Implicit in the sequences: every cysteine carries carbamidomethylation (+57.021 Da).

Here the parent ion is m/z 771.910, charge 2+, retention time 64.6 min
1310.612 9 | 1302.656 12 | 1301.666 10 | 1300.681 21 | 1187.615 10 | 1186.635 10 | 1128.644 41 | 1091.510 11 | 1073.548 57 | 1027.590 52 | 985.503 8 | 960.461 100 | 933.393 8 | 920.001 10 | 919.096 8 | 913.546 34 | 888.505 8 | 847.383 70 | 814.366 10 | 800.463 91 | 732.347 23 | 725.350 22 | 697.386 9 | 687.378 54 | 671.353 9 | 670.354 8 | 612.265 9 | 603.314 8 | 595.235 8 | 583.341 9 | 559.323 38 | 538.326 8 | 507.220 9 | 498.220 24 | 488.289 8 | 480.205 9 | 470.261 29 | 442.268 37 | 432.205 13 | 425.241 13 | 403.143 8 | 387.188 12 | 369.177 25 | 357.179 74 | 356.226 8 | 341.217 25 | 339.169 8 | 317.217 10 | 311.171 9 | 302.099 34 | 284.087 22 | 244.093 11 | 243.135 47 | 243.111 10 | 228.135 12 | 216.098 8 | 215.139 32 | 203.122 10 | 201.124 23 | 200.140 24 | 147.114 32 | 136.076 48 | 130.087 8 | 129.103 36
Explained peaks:
- 147.114: y1
- 488.289: y4
- 603.314: y5
- 732.347: y6
- 847.383: y7
- 960.461: y8
- 1073.548: y9
- 1186.635: y10
- 1300.681: y11
- 243.135: b2
- 357.179: b3
- 470.261: b4
- 583.341: b5
- 129.103: y1-H2O
- 130.087: y1-NH3
- 339.169: b3-H2O
- 215.139: a2
- 442.268: a4
- 341.217: internal-NLL
Peptide matches:
#1 IENLLLDEDNNIK - 90%
PTMs: none
Intensity explained: 43%
Cleavages seen: 9 of 12
Protein match: Hormonally up-regulated neu tumor-associated kinase (HUNK, P57058)
Location: 189-201
Stretches of unproven order: I1-E2, N10-I12
Likely interfering peptide: EGDLTNLLQNQAVK/2 at m/z 771.91, with b3 302.099, y3 317.217, y5 559.323, y6 687.378, y7 800.463, y8 913.546, y9 1027.590, y10 1128.644

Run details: The sample under study is from Homo sapiens. Conditions of this sample: material: cells; genotype: EGFR Y998A; extract: EGFR immunoprecipitate; method: AP-MS, Q Exactive. Protease: trypsin. Fragmentation = HCD.